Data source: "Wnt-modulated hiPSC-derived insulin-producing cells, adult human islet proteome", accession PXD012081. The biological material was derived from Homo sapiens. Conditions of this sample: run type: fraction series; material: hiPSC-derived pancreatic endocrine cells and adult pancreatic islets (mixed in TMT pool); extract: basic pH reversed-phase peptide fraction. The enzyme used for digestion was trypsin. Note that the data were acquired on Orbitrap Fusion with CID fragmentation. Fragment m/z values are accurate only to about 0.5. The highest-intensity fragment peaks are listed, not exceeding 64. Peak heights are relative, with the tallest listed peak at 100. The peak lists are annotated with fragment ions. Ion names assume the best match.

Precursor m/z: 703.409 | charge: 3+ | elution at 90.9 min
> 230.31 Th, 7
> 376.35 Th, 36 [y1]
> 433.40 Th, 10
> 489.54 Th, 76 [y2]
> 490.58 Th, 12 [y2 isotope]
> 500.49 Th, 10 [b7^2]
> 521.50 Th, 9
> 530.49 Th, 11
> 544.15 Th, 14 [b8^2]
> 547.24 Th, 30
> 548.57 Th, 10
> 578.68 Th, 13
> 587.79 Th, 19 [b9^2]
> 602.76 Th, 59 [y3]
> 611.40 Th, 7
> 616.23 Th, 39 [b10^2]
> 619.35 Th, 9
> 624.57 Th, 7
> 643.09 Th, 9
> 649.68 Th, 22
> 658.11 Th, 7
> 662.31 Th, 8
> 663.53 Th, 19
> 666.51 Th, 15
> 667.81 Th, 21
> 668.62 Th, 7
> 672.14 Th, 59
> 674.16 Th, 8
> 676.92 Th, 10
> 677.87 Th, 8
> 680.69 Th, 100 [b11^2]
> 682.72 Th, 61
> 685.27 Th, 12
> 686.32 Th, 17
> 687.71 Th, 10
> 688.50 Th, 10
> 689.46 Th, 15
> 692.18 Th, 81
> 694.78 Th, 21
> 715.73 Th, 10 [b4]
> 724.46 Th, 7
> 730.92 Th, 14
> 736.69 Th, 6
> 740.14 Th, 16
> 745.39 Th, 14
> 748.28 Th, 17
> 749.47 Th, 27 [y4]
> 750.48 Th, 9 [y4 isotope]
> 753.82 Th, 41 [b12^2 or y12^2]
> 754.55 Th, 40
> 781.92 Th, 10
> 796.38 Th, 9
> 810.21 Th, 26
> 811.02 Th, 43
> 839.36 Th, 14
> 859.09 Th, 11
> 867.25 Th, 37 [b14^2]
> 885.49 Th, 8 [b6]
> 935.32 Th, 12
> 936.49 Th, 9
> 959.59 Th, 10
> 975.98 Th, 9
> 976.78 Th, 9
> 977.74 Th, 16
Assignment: (+229.16)-RSEIVANSSGEFILK(+229.16) 0.99
Modifications: a TMT 6/10/11-plex tag on the N-terminus and a TMT 6/10/11-plex tag on K15 | Calculated mass: 2107.2043 Da | Cleavages seen: 10 of 14 | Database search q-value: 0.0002